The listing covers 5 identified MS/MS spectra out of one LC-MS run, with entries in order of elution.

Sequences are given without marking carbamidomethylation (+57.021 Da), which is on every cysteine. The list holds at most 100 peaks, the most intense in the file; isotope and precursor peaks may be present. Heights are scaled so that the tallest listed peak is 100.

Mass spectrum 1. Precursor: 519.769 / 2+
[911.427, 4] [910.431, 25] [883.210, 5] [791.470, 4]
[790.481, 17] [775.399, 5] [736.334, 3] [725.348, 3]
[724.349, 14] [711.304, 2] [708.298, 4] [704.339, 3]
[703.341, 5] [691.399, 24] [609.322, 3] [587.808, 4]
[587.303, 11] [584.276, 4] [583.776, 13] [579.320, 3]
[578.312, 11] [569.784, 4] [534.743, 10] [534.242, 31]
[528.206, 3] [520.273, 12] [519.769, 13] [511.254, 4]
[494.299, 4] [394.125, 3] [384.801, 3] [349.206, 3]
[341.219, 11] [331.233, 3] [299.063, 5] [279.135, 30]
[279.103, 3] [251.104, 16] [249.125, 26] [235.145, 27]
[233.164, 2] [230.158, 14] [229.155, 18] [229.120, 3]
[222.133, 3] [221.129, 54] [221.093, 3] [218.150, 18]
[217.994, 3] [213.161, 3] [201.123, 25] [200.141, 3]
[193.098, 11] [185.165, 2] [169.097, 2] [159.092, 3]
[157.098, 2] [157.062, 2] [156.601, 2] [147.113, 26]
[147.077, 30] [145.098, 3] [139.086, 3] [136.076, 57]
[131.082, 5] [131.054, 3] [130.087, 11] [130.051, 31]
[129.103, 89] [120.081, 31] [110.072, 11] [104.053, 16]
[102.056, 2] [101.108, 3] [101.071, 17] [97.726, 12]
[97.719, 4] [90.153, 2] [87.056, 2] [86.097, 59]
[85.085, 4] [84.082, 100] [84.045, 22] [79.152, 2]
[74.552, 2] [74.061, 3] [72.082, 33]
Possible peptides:
#1 KWDDYLAK (0.99)
Elemental formula: C49H71N11O14; Theoretical neutral mass: 1037.5182 Da; Share of listed intensity explained: 43%; Termini: one end was not made by the enzyme
Peak assignments: y1 at 147.11, y2 at 218.15, y3 at 331.23, y4 at 494.30, y5 at 609.32, y6 at 724.35, y7 at 910.43, b5 at 708.30, y1-H2O at 129.10, y1-NH3 at 130.09, y2-H2O at 200.14, y2-NH3 at 201.12, b4-NH3 at 528.21, a1 at 101.11, precursor-NH3(2+) at 511.25, precursor(2+) at 519.77, internal DDY at 394.13, immonium K-NH3 at 84.08, immonium L/I at 86.10, immonium Y at 136.08, immonium W at 159.09, immonium K-NH3 13C at 85.09, precursor(2+) 13C at 520.27, y6 13C at 725.35, y7 13C at 911.43

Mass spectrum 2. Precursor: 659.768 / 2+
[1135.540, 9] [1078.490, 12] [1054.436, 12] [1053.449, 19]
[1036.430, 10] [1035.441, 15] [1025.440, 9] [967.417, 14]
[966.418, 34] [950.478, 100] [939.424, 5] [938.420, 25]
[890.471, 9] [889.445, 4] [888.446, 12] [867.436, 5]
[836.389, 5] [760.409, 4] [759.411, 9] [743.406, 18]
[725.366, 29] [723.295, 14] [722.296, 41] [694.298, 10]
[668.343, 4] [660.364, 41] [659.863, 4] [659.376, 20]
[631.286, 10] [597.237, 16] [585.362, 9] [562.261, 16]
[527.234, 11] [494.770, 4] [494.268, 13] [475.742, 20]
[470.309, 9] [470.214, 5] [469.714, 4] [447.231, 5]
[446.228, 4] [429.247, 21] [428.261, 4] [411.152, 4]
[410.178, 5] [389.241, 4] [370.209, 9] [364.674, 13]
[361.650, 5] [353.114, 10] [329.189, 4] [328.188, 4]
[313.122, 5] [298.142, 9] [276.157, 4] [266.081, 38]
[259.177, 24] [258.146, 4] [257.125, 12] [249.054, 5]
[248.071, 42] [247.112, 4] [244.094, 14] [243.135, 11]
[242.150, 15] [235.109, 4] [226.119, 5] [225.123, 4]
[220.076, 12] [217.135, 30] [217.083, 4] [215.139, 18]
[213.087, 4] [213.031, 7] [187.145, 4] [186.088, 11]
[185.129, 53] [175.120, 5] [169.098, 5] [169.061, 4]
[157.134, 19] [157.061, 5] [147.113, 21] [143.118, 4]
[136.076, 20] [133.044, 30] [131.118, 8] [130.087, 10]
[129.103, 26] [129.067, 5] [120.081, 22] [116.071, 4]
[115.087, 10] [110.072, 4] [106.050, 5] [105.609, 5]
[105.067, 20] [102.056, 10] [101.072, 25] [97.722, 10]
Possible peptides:
#1 FREECPFSCS (0.99)
Elemental formula: C55H79N15O19S2; Theoretical neutral mass: 1317.5118 Da; Share of listed intensity explained: 30%; Termini: one end was not made by the enzyme
Peak assignments: y1 at 106.05, y2 at 266.08, y3 at 353.11, y5 at 597.24, b4 at 562.26, b5 at 722.30, b5(2+) at 361.65, b6(2+) at 410.18, b7 at 966.42, b8 at 1053.45, b8(2+) at 527.23, y2-H2O at 248.07, b8-H2O at 1035.44, b8-NH3 at 1036.43, a5 at 694.30, a7 at 938.42, immonium E at 102.06, immonium F at 120.08, immonium C(cam) at 133.04, b5 13C at 723.30, a7 13C at 939.42, b7 13C at 967.42

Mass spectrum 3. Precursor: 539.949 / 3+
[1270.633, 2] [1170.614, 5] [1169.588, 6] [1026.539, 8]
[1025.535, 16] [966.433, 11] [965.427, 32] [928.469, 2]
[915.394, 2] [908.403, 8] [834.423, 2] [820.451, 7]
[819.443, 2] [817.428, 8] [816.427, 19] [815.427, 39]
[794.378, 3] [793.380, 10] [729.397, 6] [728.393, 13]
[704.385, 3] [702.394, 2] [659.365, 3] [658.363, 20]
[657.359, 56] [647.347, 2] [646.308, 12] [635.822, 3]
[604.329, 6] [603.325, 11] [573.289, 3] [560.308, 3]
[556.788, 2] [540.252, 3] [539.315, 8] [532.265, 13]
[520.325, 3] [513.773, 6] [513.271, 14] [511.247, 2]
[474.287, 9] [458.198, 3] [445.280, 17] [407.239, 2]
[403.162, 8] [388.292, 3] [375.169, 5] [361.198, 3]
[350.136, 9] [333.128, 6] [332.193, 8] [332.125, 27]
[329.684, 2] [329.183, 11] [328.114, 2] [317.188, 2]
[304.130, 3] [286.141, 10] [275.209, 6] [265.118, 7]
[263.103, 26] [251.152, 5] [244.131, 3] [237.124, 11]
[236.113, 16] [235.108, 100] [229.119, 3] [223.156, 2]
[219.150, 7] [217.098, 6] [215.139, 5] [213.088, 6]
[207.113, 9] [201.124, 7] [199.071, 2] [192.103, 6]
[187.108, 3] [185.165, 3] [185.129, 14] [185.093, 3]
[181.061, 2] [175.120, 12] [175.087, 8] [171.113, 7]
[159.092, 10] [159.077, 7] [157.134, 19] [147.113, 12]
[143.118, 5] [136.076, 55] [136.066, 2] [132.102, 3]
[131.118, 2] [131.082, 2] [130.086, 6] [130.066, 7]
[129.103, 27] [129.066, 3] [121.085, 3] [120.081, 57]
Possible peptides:
#1 IAYTGSPDDFYIKK (0.98)
Elemental formula: C76H112N16O23; Theoretical neutral mass: 1616.8086 Da; Share of listed intensity explained: 26%; Termini: one end was not made by the enzyme
Peak assignments: y1 at 147.11, y2 at 275.21, y3 at 388.29, y8 at 1025.54, y8(2+) at 513.27, y9(2+) at 556.79, y10 at 1169.59, y11 at 1270.63, y11(2+) at 635.82, b2 at 185.13, y1-H2O at 129.10, y1-NH3 at 130.09, a2 at 157.13, internal PDD at 328.11, immonium F at 120.08, immonium Y at 136.08, immonium F 13C at 121.09, y8(2+) 13C at 513.77, y8 13C at 1026.54

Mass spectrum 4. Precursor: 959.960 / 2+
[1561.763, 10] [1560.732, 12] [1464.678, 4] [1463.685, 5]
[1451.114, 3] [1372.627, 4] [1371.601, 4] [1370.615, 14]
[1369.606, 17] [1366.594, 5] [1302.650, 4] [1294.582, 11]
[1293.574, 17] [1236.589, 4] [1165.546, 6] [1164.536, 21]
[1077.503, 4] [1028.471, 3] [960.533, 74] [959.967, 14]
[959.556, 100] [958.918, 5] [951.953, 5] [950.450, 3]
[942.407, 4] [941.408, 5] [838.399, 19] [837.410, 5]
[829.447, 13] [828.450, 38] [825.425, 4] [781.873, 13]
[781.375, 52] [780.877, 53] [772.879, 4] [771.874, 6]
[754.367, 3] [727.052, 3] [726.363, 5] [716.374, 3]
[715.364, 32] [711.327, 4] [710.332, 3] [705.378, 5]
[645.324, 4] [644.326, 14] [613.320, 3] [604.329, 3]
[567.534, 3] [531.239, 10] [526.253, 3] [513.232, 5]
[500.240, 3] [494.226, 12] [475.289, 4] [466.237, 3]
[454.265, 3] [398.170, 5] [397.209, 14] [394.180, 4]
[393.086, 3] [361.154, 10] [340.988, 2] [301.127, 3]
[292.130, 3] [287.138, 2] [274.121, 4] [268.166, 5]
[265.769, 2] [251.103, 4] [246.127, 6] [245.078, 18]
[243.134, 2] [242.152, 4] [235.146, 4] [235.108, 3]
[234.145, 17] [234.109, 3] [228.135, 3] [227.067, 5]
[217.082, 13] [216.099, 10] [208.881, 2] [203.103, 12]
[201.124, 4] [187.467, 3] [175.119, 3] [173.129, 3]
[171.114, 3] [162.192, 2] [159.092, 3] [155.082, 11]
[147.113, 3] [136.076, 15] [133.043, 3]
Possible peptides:
#1 EDLPGLESNEETEQISK as its M+1 isotope (0.99)
Elemental formula: C79H128N20O35; Theoretical neutral mass: 1916.8851 Da; Share of listed intensity explained: 35%
Peak assignments: y1 at 147.11, y2 at 234.15, y4 at 475.29, y5 at 604.33, y6 at 705.38, y9 at 1077.50, y10 at 1164.54, y11 at 1293.57, y13 at 1463.69, y14 at 1560.73, y14(2+) at 780.88, y15(2+) at 837.41, b2 at 245.08, b7 at 754.37, y14-H2O(2+) at 771.87, b2-H2O at 227.07, b5-H2O at 494.23, a2 at 217.08, a7 at 726.36, precursor-H2O(2+) at 950.45, internal LPG at 268.17, internal PGLE at 397.21, y2 13C at 235.15, y14(2+) 13C at 781.38, y14(2+) 13C2 at 781.87, y10 13C at 1165.55, y11 13C at 1294.58, y13 13C at 1464.68

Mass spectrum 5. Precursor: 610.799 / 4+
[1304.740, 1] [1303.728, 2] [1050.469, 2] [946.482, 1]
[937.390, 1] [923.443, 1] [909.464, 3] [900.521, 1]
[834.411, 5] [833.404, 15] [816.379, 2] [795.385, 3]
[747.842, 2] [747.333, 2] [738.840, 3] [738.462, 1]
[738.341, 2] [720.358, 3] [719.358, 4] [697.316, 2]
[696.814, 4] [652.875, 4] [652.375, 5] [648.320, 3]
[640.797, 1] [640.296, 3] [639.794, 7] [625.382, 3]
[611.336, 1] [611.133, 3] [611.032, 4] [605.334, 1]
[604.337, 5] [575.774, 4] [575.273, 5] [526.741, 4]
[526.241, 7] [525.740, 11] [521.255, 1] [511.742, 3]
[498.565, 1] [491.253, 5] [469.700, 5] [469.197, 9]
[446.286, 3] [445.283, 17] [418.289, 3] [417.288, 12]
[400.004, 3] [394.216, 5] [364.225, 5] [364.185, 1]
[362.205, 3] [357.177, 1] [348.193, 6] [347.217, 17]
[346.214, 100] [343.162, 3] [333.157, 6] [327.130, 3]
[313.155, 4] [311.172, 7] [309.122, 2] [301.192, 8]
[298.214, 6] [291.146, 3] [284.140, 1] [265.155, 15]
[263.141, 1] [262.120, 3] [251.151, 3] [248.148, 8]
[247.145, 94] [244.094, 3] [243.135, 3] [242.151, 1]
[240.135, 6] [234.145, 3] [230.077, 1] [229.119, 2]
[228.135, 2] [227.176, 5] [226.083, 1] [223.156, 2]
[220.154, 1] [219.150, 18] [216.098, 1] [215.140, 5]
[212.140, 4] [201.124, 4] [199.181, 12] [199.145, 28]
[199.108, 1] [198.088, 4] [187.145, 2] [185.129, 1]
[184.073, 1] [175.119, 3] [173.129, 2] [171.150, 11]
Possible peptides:
#1 HLSDHMSELVENTLNDLEQSK as its M+1 isotope (0.99)
Elemental formula: C101H163N29O39S; Theoretical neutral mass: 2438.1384 Da; Share of listed intensity explained: 20%
Peak assignments: y2 at 234.15, y3 at 362.21, y4 at 491.25, y5 at 604.34, y6 at 719.36, y7 at 833.40, y8 at 946.48, b2 at 251.15, b8 at 937.39, b8(2+) at 469.20, b9 at 1050.47, b9(2+) at 525.74, b10(2+) at 575.27, b11(2+) at 639.79, b12(2+) at 696.81, b13(2+) at 747.33, b13(3+) at 498.57, y7-NH3 at 816.38, b13-H2O(2+) at 738.34, a2 at 223.16, b8(2+) 13C at 469.70, b9(2+) 13C at 526.24, b9(2+) 13C2 at 526.74, b10(2+) 13C at 575.77, b11(2+) 13C at 640.30, b11(2+) 13C2 at 640.80, b12(2+) 13C at 697.32, y6 13C at 720.36, b13-H2O(2+) 13C at 738.84, y7 13C at 834.41

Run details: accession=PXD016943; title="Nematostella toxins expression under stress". Taxon: Nematostella vectensis. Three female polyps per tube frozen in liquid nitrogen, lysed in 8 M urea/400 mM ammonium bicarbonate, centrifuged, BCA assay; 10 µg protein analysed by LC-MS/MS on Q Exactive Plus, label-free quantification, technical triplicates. The protease here was trypsin. Peptide fragmentation: HCD.